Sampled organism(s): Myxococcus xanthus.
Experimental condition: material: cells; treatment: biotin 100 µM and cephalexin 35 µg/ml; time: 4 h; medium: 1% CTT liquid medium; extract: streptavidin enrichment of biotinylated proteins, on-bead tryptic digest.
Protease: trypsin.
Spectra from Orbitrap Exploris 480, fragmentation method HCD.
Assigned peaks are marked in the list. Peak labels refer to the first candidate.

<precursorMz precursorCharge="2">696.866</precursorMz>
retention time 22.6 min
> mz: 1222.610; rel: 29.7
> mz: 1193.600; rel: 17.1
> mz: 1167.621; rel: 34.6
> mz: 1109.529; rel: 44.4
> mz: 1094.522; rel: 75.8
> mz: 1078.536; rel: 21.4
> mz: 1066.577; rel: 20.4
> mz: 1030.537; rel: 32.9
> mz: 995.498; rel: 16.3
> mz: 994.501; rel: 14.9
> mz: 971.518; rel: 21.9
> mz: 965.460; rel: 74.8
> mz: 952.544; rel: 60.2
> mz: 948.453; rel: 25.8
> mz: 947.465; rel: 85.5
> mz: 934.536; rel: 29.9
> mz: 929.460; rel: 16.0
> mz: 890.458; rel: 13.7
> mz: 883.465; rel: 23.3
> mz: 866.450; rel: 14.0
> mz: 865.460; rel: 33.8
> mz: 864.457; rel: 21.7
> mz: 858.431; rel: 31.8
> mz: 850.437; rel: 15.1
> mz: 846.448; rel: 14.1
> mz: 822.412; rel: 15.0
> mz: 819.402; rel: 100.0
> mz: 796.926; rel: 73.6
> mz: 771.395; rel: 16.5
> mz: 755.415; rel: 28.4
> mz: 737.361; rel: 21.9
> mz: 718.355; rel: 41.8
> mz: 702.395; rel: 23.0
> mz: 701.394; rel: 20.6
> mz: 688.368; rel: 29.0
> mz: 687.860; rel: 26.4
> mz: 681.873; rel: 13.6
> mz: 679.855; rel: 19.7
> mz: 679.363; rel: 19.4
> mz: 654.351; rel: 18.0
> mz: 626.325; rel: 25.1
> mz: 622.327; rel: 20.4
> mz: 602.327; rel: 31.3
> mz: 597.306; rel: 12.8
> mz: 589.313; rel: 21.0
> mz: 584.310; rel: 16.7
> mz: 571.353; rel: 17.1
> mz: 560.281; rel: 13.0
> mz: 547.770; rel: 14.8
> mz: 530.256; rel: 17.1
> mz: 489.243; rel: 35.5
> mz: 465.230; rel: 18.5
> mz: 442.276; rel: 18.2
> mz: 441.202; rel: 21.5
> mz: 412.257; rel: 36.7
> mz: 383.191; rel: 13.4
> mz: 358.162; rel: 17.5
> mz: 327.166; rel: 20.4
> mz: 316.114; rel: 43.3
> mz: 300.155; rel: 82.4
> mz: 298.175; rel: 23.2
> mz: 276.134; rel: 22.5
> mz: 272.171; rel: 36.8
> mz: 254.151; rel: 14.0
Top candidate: no reliable match